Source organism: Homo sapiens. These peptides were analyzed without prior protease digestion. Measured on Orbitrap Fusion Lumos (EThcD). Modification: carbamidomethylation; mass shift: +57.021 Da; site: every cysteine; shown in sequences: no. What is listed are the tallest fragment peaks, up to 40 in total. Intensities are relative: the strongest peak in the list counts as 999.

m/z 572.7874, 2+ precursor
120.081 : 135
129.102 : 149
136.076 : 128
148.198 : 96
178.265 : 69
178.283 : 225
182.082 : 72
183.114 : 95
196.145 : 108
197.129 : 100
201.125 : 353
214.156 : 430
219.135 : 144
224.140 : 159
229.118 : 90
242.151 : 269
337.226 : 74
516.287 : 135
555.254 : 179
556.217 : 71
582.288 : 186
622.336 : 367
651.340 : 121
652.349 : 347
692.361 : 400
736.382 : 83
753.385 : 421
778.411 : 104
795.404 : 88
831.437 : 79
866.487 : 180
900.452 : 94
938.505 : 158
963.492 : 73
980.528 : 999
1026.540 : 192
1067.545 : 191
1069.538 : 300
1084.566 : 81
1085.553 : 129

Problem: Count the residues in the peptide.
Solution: Its length is 9 residues.

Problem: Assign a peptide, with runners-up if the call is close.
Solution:
- EVFMKTLNY, 0.99

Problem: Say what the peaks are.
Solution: immonium F (120.081), immonium Y (136.076), y1 (182.082), a2 (201.125), b2 (229.118), z5 (622.336), c5-H (651.340), c5 (652.349), b6 (736.382), c6 (753.385), b7-H2O (831.437), c7 (866.487), z7 (900.452), b8 (963.492), c8 (980.528)

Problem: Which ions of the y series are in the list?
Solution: y1.

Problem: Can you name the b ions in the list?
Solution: b2, b6 and b8.

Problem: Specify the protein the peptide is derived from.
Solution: DNA-directed RNA polymerase II subunit RPB4 (POLR2D, O15514), residues 59 to 67.